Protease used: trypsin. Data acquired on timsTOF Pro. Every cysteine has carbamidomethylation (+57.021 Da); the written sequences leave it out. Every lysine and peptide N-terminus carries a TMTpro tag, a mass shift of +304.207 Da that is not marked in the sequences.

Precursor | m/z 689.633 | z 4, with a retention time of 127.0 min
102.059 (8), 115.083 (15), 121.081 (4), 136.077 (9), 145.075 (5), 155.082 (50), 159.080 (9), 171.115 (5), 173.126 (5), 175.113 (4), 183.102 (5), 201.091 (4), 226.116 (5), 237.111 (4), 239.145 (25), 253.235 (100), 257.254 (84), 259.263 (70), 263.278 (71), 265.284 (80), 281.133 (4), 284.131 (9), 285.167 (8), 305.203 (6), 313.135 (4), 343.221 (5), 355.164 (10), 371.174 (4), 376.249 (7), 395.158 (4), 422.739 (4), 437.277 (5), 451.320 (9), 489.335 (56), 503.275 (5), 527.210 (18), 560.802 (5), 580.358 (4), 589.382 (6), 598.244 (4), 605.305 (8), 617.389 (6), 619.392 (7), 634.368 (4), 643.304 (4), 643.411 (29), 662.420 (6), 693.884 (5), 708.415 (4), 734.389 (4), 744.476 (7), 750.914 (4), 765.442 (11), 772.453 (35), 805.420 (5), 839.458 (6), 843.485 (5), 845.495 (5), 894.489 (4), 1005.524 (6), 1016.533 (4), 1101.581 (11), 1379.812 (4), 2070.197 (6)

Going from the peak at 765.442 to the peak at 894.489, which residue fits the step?
The residue matching the gap of 129.047 is glutamate (E), residue mass 129.043.

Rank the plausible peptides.
1) AIPGEAGDAAVLPGLPQEGQEK	firm

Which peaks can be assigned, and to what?
355.16 (int. PQE), 376.25 (b1), 451.32 (y1), 489.34 (b2), 527.21 (int. PGEAGD), 580.36 (y2), 643.41 (b4), 693.88 (y10(2+)), 708.42 (y3), 765.44 (y4), 772.45 (b5), 843.49 (b6), 894.49 (y5), 1005.52 (y6-NH3), 1101.58 (y7-H2O)

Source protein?
Regulator of microtubule dynamics protein 3 (Rmdn3, A0A8C2MC83), residues 68 to 89; number of other genes with the same peptide: 1.

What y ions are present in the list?
y1, y2, y3, y4, y5 and y10.